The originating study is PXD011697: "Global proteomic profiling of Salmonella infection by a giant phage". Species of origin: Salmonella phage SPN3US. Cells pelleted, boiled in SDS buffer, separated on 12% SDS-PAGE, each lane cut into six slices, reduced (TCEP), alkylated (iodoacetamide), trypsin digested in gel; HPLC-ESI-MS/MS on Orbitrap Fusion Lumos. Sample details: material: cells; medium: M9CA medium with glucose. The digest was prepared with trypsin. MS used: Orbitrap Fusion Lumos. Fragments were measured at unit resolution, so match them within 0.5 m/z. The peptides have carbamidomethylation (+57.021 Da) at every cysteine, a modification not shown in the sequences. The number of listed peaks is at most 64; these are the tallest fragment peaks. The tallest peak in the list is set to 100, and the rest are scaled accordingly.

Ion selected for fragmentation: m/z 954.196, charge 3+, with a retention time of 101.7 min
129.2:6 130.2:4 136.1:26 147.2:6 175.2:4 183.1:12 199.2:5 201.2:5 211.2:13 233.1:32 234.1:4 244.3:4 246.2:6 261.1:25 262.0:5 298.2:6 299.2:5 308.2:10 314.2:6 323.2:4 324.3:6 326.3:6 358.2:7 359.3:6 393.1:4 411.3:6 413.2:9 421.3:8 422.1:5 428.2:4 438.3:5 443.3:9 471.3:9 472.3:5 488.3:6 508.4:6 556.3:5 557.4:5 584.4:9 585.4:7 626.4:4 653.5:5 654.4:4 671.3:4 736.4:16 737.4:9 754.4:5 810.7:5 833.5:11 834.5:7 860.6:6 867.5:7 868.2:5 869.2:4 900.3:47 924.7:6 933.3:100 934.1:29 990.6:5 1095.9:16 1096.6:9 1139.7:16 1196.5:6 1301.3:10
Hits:
* YPPIISPIDPPKDLEEAILRDEIVK [90%]
Formula: C132H214N30O40 | Explained intensity: 49% | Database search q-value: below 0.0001 | Source protein: YomR (SPN3US_0168, G5DER1) | Location: 128-152 | Organism: Salmonella phage | Precursor neutral mass: 2859.566 Da | Order taken from the database: P7-I8, P10-D21, E22-I23
Fragment ions:
129.2 6 y1-H2O
130.2 4 unknown
136.1 26 Y immonium
147.2 6 y1
175.2 4 unknown
183.1 12 unknown
199.2 5 unknown
201.2 5 unknown
211.2 13 unknown
233.1 32 a2
234.1 4 unknown
244.3 4 unknown
246.2 6 y2
261.1 25 b2
262.0 5 unknown
298.2 6 unknown
299.2 5 unknown
308.2 10 unknown
314.2 6 unknown
323.2 4 unknown
324.3 6 unknown
326.3 6 unknown
358.2 7 b3
359.3 6 unknown
393.1 4 unknown
411.3 6 unknown
413.2 9 unknown
421.3 8 unknown
422.1 5 unknown
428.2 4 unknown
438.3 5 unknown
443.3 9 a4
471.3 9 b4
472.3 5 unknown
488.3 6 y4
508.4 6 unknown
556.3 5 unknown
557.4 5 unknown
584.4 9 b5
585.4 7 unknown
626.4 4 unknown
653.5 5 b6-H2O
654.4 4 unknown
671.3 4 b6
736.4 16 unknown
737.4 9 unknown
754.4 5 unknown
810.7 5 unknown
833.5 11 unknown
834.5 7 unknown
860.6 6 unknown
867.5 7 unknown
868.2 5 unknown
869.2 4 unknown
900.3 47 y24+++
924.7 6 unknown
933.3 100 y16++
934.1 29 unknown
990.6 5 y17++
1095.9 16 y19++
1096.6 9 unknown
1139.7 16 unknown
1196.5 6 unknown
1301.3 10 unknown